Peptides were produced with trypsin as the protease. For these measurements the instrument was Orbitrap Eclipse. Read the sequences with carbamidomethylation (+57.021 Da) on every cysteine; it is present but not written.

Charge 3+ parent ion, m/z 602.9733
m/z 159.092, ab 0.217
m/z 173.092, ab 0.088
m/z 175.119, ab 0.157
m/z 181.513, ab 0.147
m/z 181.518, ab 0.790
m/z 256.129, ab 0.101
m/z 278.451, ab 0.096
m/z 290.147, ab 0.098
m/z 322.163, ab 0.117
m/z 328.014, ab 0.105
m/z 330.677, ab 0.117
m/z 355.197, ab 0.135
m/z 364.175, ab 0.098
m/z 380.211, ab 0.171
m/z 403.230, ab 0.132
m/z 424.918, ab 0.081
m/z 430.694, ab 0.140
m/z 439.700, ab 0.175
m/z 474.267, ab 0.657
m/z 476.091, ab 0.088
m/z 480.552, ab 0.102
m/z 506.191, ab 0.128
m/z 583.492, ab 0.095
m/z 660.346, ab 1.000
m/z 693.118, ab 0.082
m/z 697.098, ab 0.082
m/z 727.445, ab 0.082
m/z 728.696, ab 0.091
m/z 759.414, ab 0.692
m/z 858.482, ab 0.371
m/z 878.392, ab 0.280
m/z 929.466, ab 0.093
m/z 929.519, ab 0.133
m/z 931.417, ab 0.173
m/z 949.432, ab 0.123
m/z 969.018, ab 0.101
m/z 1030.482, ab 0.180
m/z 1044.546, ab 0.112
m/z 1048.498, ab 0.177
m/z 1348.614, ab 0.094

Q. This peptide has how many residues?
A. Residues: 17.

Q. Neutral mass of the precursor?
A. 1805.898 Da. Working: subtract the proton mass 1.00728 from the m/z, then multiply by 3.

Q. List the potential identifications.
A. TATVAATM[Oxidation]DAVVWALDR
Confidence: firm
Runners-up: none

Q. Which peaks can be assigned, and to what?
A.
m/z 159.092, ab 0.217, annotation imm W
m/z 173.092, ab 0.088, annotation b2
m/z 175.119, ab 0.157, annotation y1
m/z 181.513, ab 0.147, annotation unassigned
m/z 181.518, ab 0.790, annotation unassigned
m/z 256.129, ab 0.101, annotation b3-H2O
m/z 278.451, ab 0.096, annotation unassigned
m/z 290.147, ab 0.098, annotation y2
m/z 322.163, ab 0.117, annotation y5-NH3^2+
m/z 328.014, ab 0.105, annotation unassigned
m/z 330.677, ab 0.117, annotation y5^2+
m/z 355.197, ab 0.135, annotation b4-H2O
m/z 364.175, ab 0.098, annotation unassigned
m/z 380.211, ab 0.171, annotation y6^2+
m/z 403.230, ab 0.132, annotation y3
m/z 424.918, ab 0.081, annotation unassigned
m/z 430.694, ab 0.140, annotation unassigned
m/z 439.700, ab 0.175, annotation unassigned
m/z 474.267, ab 0.657, annotation y4
m/z 476.091, ab 0.088, annotation unassigned
m/z 480.552, ab 0.102, annotation unassigned
m/z 506.191, ab 0.128, annotation unassigned
m/z 583.492, ab 0.095, annotation unassigned
m/z 660.346, ab 1.000, annotation y5
m/z 693.118, ab 0.082, annotation unassigned
m/z 697.098, ab 0.082, annotation unassigned
m/z 727.445, ab 0.082, annotation unassigned
m/z 728.696, ab 0.091, annotation unassigned
m/z 759.414, ab 0.692, annotation y6
m/z 858.482, ab 0.371, annotation y7
m/z 878.392, ab 0.280, annotation b9
m/z 929.466, ab 0.093, annotation unassigned
m/z 929.519, ab 0.133, annotation y8
m/z 931.417, ab 0.173, annotation b10-H2O
m/z 949.432, ab 0.123, annotation b10
m/z 969.018, ab 0.101, annotation unassigned
m/z 1030.482, ab 0.180, annotation b11-H2O
m/z 1044.546, ab 0.112, annotation y9
m/z 1048.498, ab 0.177, annotation b11
m/z 1348.614, ab 0.094, annotation unassigned

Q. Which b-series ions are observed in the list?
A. b2, b9, b10 and b11.

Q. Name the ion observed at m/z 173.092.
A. The annotation at m/z 173.092 is b2, which stands for the first 2 residues (TA), charge 1+.

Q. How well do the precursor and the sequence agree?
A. Theoretical m/z 602.9733; mass error -0.1 ppm.

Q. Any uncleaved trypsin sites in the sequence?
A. Zero.